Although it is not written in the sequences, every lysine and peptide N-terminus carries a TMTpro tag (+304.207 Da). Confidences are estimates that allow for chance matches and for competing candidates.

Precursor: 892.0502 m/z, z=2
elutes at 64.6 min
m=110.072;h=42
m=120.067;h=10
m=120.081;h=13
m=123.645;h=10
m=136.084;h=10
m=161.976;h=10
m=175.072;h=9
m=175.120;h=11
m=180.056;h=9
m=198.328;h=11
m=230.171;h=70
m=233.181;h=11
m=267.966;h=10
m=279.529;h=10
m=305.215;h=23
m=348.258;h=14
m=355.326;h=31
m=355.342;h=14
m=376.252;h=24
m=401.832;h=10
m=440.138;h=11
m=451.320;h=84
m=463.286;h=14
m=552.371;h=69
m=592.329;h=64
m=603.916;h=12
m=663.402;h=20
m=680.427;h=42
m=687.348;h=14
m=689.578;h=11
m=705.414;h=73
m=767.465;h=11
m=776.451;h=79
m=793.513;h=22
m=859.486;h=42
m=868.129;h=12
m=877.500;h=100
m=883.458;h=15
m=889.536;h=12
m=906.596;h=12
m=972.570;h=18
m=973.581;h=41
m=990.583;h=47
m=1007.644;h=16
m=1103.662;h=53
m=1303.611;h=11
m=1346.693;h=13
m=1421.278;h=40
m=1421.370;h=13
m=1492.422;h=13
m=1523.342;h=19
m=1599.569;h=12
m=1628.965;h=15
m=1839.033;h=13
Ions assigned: y1 +K = 451.320; y2 +T = 552.371; y3 +Q = 680.427; y4 +I = 793.513; y5 +L = 906.596; y6 +T = 1007.644; b1 +A = 376.252; b2 +S = 463.286; b3 +E = 592.329; b4 +L = 705.414; b5 +A = 776.451; b6 +T = 877.500; b7 +L = 990.583; b8 +I = 1103.662; y3-17 = 663.402; b6-18 = 859.486; b7-18 = 972.570; a1 = 348.258; tag ion = 305.215
Best match: ASELATLIQTK (99%)
PTMs: only the fixed ones | Calculated monoisotopic mass: 1782.0748 Da | Share of listed intensity explained: 59% | Protein match: Supervillin (Svil, Q8K4L3) | Taxon: Mus musculus | Residues the ladder does not order: none

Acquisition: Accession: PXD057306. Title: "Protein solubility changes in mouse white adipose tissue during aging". The sample material stems from Mus musculus. Sample conditions: run type: fraction series; material: white adipose tissue; fraction: basic pH reverse phase fraction 40. Digestion enzyme: trypsin. How were the spectra acquired? On Q Exactive HF, using HCD.